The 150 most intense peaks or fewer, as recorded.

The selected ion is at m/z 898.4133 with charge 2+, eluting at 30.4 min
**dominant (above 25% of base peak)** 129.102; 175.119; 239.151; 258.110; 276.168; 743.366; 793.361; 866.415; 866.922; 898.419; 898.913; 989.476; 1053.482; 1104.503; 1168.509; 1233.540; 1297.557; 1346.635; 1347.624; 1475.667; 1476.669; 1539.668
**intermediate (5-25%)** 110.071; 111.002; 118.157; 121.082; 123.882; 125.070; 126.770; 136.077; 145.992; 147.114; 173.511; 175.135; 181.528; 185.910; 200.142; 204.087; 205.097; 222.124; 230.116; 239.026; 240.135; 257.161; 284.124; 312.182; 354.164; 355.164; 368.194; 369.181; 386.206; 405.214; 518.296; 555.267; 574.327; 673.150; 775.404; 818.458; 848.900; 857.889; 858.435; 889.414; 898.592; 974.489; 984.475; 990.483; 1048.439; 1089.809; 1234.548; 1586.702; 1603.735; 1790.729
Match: KQELEDM[+15.9949]MQELETR
Posterior probability: 60%
Not ruled out: KQELEDMM[+15.9949]QELETR - 35%
Same sequence; the site is what is uncertain.
Fragment ions under the best match:
- precursor(2+), 898.419
- y2, 276.168
- y9-CH4SO, 1104.503
- y8-CH4SO, 989.476
- y11-CH4SO, 1346.635
- precursor(2+) isotope, 898.913
- y1, 175.119
- b2-H2O, 239.151
- b6, 743.366
- y10, 1297.557
- y12, 1539.668
- y9, 1168.509
- y8, 1053.482
- y6, 775.404
- b2-NH3, 240.135
- y4, 518.296
- b3, 386.206
- y3, 405.214
- b3-NH3, 369.181
- b13-H2O, 1603.735
- precursor-H2O(2+), 889.414
- y8-CH4SO isotope, 990.483
- b2, 257.161
- b3-H2O, 368.194

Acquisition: The biological source of the sample is Drosophila melanogaster. Recorded for this sample: strain: Schneider 2 (S2) cells; material: cultured cells; medium: Sf-900II serum-free medium. Proteins were subjected to digestion with trypsin.